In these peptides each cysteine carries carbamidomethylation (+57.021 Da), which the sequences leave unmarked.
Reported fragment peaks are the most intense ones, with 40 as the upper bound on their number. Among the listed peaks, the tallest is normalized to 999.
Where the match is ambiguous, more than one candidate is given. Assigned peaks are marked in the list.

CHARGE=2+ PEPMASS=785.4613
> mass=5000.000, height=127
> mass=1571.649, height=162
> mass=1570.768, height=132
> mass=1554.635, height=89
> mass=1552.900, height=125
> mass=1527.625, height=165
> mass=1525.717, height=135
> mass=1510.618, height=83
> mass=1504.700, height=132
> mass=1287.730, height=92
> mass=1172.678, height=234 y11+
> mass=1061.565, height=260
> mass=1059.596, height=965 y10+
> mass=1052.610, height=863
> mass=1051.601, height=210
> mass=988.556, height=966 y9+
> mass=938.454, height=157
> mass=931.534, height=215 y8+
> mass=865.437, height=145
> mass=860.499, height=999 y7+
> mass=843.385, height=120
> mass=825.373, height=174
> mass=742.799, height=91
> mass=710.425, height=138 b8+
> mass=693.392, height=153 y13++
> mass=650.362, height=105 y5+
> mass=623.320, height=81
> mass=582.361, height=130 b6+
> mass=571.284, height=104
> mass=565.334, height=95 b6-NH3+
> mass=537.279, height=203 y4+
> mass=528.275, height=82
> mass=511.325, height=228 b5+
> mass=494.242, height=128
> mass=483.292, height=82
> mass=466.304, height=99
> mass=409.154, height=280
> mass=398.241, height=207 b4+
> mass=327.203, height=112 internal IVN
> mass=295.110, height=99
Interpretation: AIVNLAGAPLISFQR
How sure: about even
Also possible: AIVNLAGAPLLSFQR - about even
Leucine and isoleucine cannot be told apart here.
Observed mass: 1568.908 Da

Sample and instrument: This sample is of Adineta vaga origin. Conditions of this sample: material: whole animal soluble protein extract. For digestion, trypsin was used. The data come from timsTOF Pro.